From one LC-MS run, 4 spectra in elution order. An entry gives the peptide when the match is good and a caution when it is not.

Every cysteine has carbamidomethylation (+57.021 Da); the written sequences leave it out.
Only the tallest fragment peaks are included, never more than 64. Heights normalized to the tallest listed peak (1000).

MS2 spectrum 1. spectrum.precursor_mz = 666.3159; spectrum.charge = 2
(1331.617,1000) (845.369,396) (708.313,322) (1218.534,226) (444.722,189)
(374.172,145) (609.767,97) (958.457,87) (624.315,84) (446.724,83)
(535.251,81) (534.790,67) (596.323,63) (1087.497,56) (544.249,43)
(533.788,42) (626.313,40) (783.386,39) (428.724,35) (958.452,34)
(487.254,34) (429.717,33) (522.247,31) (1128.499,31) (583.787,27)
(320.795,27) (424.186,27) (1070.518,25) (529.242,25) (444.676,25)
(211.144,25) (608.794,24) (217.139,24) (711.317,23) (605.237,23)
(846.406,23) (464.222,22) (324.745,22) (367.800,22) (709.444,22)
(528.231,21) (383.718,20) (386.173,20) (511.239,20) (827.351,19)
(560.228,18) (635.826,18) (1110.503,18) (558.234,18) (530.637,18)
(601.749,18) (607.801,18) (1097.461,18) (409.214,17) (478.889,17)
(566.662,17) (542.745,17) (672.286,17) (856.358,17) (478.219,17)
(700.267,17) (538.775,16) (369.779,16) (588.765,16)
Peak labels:
m/z 217.139: a2
m/z 374.172: b3
m/z 487.254: b4
m/z 522.247: y6
m/z 535.251: y11-H2O++
m/z 544.249: y11++
m/z 596.323: a5
m/z 609.767: y12++
m/z 624.315: b5
m/z 708.313: y8
m/z 827.351: y9-H2O
m/z 845.369: y9
m/z 958.457: y10
m/z 1087.497: y11
m/z 1128.499: b11
m/z 1218.534: y12
m/z 1331.617: prec
Likeliest peptide: LMELHGEGSSSGK
Posterior probability: 0.99
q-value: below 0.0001; Taxon: Bos taurus

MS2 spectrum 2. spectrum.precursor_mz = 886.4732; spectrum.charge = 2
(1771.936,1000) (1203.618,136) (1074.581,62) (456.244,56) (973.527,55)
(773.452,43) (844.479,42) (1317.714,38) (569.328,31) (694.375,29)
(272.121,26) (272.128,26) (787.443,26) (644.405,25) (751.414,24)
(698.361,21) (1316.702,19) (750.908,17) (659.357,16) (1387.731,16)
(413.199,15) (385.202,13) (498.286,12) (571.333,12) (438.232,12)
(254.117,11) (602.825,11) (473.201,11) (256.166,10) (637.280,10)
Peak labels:
m/z 254.117: b3-H2O
m/z 256.166: internal-ALA
m/z 272.121: b3
m/z 385.202: b4
m/z 438.232: b5-H2O
m/z 456.244: b5
m/z 569.328: b6
m/z 644.405: y5
m/z 694.375: y12++
m/z 698.361: b7
m/z 750.908: y13++
m/z 751.414: y13++ isotope
m/z 773.452: y6
m/z 844.479: y7
m/z 973.527: y8
m/z 1074.581: y9
m/z 1203.618: y10
m/z 1316.702: y11
m/z 1387.731: y12
m/z 1771.936: prec
Likeliest peptide: AEALAIETEAELERVK
Posterior probability: 0.99
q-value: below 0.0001; Taxon: Bos taurus

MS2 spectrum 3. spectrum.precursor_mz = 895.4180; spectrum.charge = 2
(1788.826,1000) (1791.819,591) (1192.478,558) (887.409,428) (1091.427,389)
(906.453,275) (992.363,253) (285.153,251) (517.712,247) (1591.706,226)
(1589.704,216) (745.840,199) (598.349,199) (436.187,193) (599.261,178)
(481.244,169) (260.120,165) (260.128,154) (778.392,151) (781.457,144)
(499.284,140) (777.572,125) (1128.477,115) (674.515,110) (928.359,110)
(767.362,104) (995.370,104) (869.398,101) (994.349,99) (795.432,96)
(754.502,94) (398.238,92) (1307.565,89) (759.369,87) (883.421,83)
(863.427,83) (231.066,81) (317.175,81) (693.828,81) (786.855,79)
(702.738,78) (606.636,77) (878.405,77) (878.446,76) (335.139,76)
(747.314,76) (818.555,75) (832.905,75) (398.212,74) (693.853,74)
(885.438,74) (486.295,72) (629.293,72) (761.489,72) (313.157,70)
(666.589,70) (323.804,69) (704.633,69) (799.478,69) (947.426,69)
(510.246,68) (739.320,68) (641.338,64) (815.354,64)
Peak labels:
m/z 285.153: internal-VGQ
m/z 398.238: internal-VGQI
m/z 598.349: b6
m/z 599.261: y5
m/z 781.457: b8-NH3
m/z 786.855: y14-NH3++
m/z 928.359: y8-CH4SO
m/z 992.363: y8
m/z 1091.427: y9
m/z 1128.477: y10-CH4SO
m/z 1192.478: y10
m/z 1589.704: y14
Likeliest peptide: TVVGQITVDMM(+15.99)YGGM(+15.99)R
Posterior probability: 0.45
Not ruled out: TVVGQITVDM(+15.99)MYGGM(+15.99)R (0.40)
The fragments leave the site open.
Taxon: Bos taurus

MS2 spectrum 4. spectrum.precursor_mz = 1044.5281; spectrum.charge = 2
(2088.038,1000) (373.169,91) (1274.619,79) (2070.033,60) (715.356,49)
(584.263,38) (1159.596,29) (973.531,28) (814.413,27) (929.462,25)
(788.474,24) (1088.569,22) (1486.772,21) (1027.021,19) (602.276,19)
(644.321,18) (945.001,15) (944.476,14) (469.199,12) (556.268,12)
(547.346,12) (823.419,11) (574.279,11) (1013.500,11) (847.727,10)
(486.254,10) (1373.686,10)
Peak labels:
m/z 373.169: b4
m/z 574.279: a7
m/z 584.263: b7-H2O
m/z 602.276: b7
m/z 715.356: b8
m/z 814.413: y15-NH3++
m/z 929.462: b10
m/z 944.476: y18++
m/z 973.531: y8
m/z 1088.569: y9
m/z 1159.596: y10
m/z 1274.619: y11
m/z 1373.686: y12
m/z 1486.772: y13
m/z 2088.038: prec
Likeliest peptide: AEATASALVDADADLEERLK
Posterior probability: 0.90
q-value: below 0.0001; Taxon: Bos taurus

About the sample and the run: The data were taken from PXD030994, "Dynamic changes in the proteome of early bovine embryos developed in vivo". Organism: Bos taurus. Cleaved with trypsin. The instrument in this experiment was timsTOF Pro.